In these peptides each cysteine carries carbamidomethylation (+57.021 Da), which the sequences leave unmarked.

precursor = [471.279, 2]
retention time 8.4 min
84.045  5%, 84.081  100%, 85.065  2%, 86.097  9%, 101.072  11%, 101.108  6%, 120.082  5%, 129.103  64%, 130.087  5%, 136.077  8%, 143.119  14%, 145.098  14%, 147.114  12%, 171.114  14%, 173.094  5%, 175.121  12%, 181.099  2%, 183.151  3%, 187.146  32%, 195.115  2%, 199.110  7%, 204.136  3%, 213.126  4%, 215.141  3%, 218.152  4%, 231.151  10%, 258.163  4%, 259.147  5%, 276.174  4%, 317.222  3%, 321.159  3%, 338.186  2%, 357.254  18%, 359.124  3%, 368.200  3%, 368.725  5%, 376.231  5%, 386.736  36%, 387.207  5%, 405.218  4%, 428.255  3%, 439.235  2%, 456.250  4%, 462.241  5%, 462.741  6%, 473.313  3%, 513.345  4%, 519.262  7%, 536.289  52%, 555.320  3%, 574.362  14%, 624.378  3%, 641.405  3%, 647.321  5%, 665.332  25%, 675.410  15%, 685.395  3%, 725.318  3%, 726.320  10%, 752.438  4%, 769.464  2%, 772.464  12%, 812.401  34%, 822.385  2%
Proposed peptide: TAQQGVPIK
Est. probability: 0.99
Other contenders: nothing close
Modifications: none; Theoretical neutral mass: 940.5342 Da; Explained intensity: 43%; Backbone bonds with an ion: 5 of 8; Protein's organism: Saccharomyces cerevisiae; Neutral mass: 940.543 Da; Residues whose order the peaks leave open: T1-A2, G5-V6, P7-I8
Ion assignments:
84.045 → immonium Q-NH3
84.081 → immonium K-NH3
86.097 → immonium L/I
101.072 → immonium Q
101.108 → immonium K
129.103 → y1-H2O
130.087 → y1-NH3
145.098 → a2
147.114 → y1
173.094 → b2
357.254 → y3
513.345 → y5
624.378 → y6-NH3
641.405 → y6
665.332 → b7-NH3
752.438 → y7-NH3
769.464 → y7

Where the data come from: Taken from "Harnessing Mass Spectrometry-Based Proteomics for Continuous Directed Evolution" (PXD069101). The sample under study is from Saccharomyces cerevisiae. Conditions of this sample: method: nano C18 LC, Orbitrap Fusion DDA, label-free. For digestion, trypsin was used. Which fragmentation method? HCD.